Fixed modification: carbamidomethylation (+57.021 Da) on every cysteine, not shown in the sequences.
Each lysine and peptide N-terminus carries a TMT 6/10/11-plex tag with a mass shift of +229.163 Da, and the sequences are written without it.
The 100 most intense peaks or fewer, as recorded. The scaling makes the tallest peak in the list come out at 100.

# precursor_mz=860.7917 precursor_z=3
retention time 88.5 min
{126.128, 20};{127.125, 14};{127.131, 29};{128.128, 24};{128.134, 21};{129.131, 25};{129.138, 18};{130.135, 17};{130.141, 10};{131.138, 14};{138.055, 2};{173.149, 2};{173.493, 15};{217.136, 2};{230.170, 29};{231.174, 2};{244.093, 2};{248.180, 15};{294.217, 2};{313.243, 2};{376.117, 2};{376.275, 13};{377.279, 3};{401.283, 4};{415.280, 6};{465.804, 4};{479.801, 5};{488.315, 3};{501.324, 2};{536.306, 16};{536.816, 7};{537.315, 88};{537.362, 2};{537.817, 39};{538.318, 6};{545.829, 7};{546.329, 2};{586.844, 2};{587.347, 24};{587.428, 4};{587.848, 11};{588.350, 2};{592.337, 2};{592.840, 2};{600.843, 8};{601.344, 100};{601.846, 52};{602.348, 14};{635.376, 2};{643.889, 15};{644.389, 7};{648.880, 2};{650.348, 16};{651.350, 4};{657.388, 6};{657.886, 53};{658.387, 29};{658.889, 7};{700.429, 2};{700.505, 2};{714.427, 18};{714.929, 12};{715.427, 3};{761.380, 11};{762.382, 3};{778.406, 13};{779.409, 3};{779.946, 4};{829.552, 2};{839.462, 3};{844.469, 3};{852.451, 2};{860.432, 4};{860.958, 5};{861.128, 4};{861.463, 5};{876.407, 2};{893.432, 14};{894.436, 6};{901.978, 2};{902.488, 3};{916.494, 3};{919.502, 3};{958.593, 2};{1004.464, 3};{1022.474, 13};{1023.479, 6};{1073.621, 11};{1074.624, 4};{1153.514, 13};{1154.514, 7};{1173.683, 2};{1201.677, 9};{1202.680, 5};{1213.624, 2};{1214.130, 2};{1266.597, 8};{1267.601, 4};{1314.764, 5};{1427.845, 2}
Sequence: KLEEDQIIMEDQNCK - almost certain
Modified residues: only the fixed ones
Formula: C101[13C]12H189N24[15N]3O36S2
Backbone bonds with an ion: 14 of 14
Observed mass: 2579.353 Da
Stretches of unproven order: none
Interpreted peaks: 376.275 y1+, 536.306 y2+, 650.348 y3+, 778.406 y4+, 893.432 y5+, 1022.474 y6+, 1153.514 y7+, 1266.597 y8+, 876.407 y12++, 587.428 b1+, 294.217 b1++, 700.505 b2+, 829.552 b3+, 415.280 b3++, 958.593 b4+, 479.801 b4++, 1073.621 b5+, 537.315 b5++, 1201.677 b6+, 601.344 b6++, 1314.764 b7+, 657.886 b7++, 1427.845 b8+, 714.427 b8++, 779.946 b9++, 844.469 b10++, 901.978 b11++, 761.380 y4-NH3+, 1004.464 y6-H2O+, 592.337 b6-H2O++, 648.880 b7-H2O++, 1173.683 a6+, 244.093 internal DQ, 376.117 internal MED, 230.170 cleaved tag, 126.128 reporter, 127.125 reporter, 127.131 reporter, 128.128 reporter, 128.134 reporter, 129.131 reporter, 129.138 reporter, 130.135 reporter, 130.141 reporter, 131.138 reporter, 231.174 cleaved tag isotope, 377.279 y1+ isotope, 537.817 b5++ isotope, 538.318 b5++ 2nd isotope, 592.840 b6-H2O++ isotope, 601.846 b6++ isotope, 602.348 b6++ 2nd isotope, 651.350 y3+ isotope, 658.387 b7++ isotope, 658.889 b7++ 2nd isotope, 714.929 b8++ isotope, 715.427 b8++ 2nd isotope, 762.382 y4-NH3+ isotope, 779.409 y4+ isotope, 894.436 y5+ isotope, 902.488 b11++ isotope, 1023.479 y6+ isotope, 1074.624 b5+ isotope, 1154.514 y7+ isotope, 1202.680 b6+ isotope, 1267.601 y8+ isotope

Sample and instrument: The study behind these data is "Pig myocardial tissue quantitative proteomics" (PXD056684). This sample is of Sus scrofa domesticus origin. Recorded for this sample: strain: Large White; material: myocardial tissue. Proteins were digested with trypsin. Fragmentation was carried out by HCD, with Orbitrap Fusion as the instrument.